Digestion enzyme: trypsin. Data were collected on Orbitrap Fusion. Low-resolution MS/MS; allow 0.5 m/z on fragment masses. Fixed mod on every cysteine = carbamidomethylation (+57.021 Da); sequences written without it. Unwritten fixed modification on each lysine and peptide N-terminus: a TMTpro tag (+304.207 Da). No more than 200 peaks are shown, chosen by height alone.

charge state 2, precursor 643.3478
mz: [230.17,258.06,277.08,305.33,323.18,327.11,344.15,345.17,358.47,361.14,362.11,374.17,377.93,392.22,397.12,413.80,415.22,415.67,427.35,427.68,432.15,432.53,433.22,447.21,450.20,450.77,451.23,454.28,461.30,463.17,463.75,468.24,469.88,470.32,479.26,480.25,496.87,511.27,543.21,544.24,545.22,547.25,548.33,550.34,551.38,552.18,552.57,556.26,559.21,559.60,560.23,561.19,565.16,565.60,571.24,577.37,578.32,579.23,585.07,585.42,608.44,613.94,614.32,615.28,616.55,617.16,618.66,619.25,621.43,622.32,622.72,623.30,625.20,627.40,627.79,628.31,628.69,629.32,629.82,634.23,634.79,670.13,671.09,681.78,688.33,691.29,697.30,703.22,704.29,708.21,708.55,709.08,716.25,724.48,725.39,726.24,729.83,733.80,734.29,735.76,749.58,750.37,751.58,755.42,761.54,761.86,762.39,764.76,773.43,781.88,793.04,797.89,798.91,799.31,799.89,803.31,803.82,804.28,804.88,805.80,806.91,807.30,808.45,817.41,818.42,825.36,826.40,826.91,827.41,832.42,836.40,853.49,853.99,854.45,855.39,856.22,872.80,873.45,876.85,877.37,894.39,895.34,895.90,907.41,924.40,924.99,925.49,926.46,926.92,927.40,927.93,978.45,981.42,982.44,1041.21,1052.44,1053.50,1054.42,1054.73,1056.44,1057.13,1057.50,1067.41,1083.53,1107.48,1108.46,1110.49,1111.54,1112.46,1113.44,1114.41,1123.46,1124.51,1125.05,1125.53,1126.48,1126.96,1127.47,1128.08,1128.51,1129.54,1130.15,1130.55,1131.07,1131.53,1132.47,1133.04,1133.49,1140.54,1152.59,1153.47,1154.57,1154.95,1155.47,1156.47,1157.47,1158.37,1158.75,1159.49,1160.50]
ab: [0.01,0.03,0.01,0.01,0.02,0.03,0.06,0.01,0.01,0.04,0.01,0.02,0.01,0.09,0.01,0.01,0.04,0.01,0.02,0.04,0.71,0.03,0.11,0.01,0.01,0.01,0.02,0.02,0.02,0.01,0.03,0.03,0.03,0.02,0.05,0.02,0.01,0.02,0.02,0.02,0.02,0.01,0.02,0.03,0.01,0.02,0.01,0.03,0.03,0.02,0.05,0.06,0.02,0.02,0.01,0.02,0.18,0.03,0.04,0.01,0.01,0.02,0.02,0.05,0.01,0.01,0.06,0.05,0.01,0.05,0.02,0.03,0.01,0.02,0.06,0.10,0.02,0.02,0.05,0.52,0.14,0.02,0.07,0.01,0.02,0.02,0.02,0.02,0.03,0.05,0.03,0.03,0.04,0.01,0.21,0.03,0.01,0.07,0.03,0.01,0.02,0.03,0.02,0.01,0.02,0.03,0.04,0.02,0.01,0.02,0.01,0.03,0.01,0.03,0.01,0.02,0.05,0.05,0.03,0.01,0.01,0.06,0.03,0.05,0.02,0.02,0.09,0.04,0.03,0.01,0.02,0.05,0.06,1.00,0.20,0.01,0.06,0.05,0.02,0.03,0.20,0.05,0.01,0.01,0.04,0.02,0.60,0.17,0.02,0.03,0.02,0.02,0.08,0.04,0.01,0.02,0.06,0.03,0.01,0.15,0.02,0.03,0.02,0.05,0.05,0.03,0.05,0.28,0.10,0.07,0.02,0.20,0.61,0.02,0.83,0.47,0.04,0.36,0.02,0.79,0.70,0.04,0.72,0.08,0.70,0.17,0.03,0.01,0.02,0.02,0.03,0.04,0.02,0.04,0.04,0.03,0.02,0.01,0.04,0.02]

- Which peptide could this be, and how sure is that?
  SSVFEAWR (confidence 99%)

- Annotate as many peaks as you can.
  344.15: y2-NH3+; 361.14: y2+; 362.11: y2+ iso1; 392.22: b1+; 415.22: y3-NH3+; 432.15: y3+; 451.23: a2+; 479.26: b2+; 480.25: b2+ iso1; 550.34: a3+; 560.23: b3-H2O+; 578.32: b3+; 579.23: b3+ iso1; 634.23: prec-H2O++; 725.39: b4+; 726.24: b4+ iso1; 807.30: y6+; 808.45: y6+ iso1; 826.40: a5+; 854.45: b5+; 855.39: b5+ iso1; 877.37: y7-NH3+; 894.39: y7+; 895.34: y7+ iso1; 925.49: b6+; 926.46: b6+ iso1; 1111.54: b7+; 1112.46: b7+ iso1

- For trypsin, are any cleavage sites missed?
  No.

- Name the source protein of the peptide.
  Alpha-N-acetylglucosaminidase (NAGLU, A0A5F8AMJ9), residues 534 to 541 (not unique: other genes encoding it, 1).

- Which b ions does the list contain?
  b1, b2, b3, b4, b5, b6 and b7.

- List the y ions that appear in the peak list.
  y2, y3, y6 and y7.